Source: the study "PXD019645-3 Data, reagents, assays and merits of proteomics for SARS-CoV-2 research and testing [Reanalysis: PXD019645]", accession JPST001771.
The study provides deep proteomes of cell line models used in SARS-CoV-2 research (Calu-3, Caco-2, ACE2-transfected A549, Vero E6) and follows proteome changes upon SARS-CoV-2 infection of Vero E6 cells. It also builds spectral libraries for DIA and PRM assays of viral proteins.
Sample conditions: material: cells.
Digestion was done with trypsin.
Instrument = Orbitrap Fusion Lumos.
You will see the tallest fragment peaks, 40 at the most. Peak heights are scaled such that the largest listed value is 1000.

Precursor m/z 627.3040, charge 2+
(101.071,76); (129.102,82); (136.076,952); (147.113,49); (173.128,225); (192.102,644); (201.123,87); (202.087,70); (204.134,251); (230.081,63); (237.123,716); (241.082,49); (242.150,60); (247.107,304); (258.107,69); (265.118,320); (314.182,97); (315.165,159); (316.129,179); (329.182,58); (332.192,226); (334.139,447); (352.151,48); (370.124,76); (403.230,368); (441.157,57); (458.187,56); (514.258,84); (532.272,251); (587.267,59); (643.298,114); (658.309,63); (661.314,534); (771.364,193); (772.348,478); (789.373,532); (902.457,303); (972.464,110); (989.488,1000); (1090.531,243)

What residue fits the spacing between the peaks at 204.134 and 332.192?
The separation is 128.058, consistent with glutamine (Q) at residue mass 128.059.

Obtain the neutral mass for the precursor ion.
The m/z less the proton mass (1.00728), all multiplied by 2, is 1252.593 Da.

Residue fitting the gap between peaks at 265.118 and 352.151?
Gap of 87.033 observed, consistent with residue mass 87.032 for serine (S).

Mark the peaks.
y1 +K 147.113
y2 +G 204.134
y3 +Q 332.192
y4 +A 403.230
y5 +E 532.272
y6 +E 661.314
y7 +Q 789.373
y8 +L 902.457
y9 +S 989.488
y10 +T 1090.531
b2 +YT 265.118
b3 +S 352.151
y1-H2O 129.102
y3-H2O 314.182
y3-NH3 315.165
y5-H2O 514.258
y6-H2O 643.298
y7-H2O 771.364
y7-NH3 772.348
y9-NH3 972.464
b2-H2O 247.107
b3-H2O 334.139
a2 237.123
int(SL-CO) 173.128
int(SL) 201.123
int(LQ) 242.150
int(QE) 258.107
int(SLQ) 329.182
int(QEEA) 458.187
Imm-Q 101.071
Imm-Y 136.076

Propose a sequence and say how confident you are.
YTSLQEEAQGK
Reliability: 0.99

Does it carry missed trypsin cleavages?
Zero.

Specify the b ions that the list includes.
b2 and b3.

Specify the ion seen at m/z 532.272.
m/z 532.272 is due to y5, that is, the last 5 residues (EAQGK), charge 1+.